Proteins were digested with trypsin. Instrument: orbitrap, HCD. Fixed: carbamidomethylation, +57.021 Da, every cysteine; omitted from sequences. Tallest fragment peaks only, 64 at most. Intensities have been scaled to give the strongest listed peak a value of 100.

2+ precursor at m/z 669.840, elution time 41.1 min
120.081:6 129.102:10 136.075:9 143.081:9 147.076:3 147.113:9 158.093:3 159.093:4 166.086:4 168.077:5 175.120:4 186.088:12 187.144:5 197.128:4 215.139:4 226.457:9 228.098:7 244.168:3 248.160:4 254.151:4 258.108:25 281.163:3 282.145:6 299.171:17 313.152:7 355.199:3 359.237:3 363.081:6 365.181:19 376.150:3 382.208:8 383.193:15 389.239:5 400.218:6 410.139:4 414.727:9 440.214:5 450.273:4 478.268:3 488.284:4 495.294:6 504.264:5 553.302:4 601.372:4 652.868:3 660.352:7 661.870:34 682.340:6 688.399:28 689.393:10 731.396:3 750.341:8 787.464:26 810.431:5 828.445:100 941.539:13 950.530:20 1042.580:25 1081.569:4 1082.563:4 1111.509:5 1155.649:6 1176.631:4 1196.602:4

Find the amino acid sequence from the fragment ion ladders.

A neutral mass of 1337.665 Da follows from the precursor at m/z 669.840 with charge 2+.

y ladder (C-terminus first), start = water + proton (19.018):
y1 175.120: +156.102 = R
y3 359.237: +184.117 = a gap (could be A + L/I, in either order)
y4 488.284: +129.047 = E
y5 601.372: +113.088 = L/I
y6 688.399: +87.027 = S
y7 787.464: +99.065 = V
y8 950.530: +163.066 = Y
y9 1081.569: +131.039 = M
y10 1196.602: +115.033 = D
Difference between MH+ and the last y ion: 142.07 = maybe A + A

The b-ion series, read from the N-terminus, with a start of 1.007 (one proton):
b2 143.081: +142.074 = maybe A + A
b3 258.108: +115.027 = D

What the steps support is {142.074}DMYVSLE{184.117}R; they leave the rest open. L = Leu or Ile.

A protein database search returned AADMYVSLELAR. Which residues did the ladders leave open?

142.074 Da is AA, whose residues add up to 142.074.
184.117 Da is LA, whose residues add up to 184.121.
The whole peptide comes to 1337.665 Da, against 1337.665 measured.

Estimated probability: 99%
Peak labels: 136.075 is Imm-Y; 143.081 is b2; 158.093 is y1-17; 175.120 is y1; 258.108 is b3; 359.237 is y3; 410.139 is internal DMY; 488.284 is y4; 601.372 is y5; 688.399 is y6; 787.464 is y7; 950.530 is y8; 1081.569 is y9; 1082.563 is y9 M+1; 1196.602 is y10